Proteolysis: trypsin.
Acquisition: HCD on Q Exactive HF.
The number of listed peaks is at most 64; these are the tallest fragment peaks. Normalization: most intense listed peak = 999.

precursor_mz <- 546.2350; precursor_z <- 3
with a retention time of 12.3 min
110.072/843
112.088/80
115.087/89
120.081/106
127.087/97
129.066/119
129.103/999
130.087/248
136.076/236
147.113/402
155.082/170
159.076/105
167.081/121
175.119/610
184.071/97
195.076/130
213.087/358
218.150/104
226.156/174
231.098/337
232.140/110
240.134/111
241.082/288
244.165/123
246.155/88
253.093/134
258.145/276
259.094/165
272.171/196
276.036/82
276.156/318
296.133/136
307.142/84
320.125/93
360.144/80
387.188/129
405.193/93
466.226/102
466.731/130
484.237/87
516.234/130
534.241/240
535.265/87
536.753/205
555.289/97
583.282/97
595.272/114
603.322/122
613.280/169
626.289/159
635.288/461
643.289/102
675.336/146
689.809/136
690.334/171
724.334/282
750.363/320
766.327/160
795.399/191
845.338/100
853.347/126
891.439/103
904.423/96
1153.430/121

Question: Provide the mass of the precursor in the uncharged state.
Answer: In daltons, 1635.683, from (m/z − 1.00728) × 3.

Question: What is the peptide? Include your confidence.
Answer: EEPKEEEMTEEEK
Confidence in the match: 0.99

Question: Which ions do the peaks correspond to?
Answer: 147.113: y1 | 276.156: y2 | 405.193: y3 | 534.241: y4 | 635.288: y5 | 766.327: y6 | 689.809: y11 2+ | 259.094: b2 | 484.237: b4 | 613.280: b5 | 307.142: b5 2+ | 129.103: y1-H2O | 130.087: y1-NH3 | 258.145: y2-H2O | 387.188: y3-H2O | 516.234: y4-H2O | 241.082: b2-H2O | 466.226: b4-H2O | 595.272: b5-H2O | 853.347: b7-H2O | 231.098: a2

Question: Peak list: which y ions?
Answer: y1, y2, y3, y4, y5, y6 and y11.

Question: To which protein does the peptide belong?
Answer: Transcription elongation regulator 1 (TCERG1, O14776), residues 504 to 516.